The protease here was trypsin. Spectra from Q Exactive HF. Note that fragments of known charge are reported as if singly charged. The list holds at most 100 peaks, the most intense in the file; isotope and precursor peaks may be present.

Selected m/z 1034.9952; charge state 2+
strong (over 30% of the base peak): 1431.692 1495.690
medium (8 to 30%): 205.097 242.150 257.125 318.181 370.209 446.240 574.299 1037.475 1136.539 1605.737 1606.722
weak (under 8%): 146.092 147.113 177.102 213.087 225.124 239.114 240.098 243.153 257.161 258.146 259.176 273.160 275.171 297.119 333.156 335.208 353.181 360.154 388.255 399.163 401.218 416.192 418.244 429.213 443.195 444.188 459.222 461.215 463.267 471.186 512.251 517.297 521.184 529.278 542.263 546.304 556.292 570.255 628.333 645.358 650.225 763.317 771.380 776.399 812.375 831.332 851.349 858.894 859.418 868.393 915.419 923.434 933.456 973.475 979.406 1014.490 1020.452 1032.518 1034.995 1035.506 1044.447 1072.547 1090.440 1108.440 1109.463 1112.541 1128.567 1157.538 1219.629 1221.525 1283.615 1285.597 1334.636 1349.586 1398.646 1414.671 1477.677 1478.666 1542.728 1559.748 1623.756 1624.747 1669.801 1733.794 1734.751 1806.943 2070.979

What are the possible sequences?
{"GFLQQPDFVNM[Oxidation]MQEIQK": "95%"}

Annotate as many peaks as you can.
y1 147.113, a2 177.102, b2 205.097, internal-PD 213.087, internal-LQ 242.150, internal-LQ isotope 243.153, internal-QQ 257.125, y2-H2O 257.161, y2-NH3 258.146, y2 275.171, b3 318.181, internal-PDF 360.154, internal-LQQ 370.209, y3 388.255, a4 418.244, b4-NH3 429.213, b4 446.240, internal-PDFV 459.222, y4 517.297, internal-NM[Oxidation]MQ 521.184, a5 546.304, b5-H2O 556.292, b5 574.299, y5-NH3 628.333, y5 645.358, y6 776.399, y13++ 812.375, y7 923.434, y8-CH4SO 973.475, y8-NH3 1020.452, b9 1032.518, prec++ 1034.995, y8 1037.475, y9-CH4SO 1072.547, y9 1136.539, y10 1283.615, y11-CH4SO 1334.636, y11 1398.646, y12-CH4SO 1431.692, y12-H2O 1477.677, y12-NH3 1478.666, y12 1495.690, y13-CH4SO 1559.748, y13-H2O 1605.737, y13 1623.756, y13 isotope 1624.747, y14-H2O 1733.794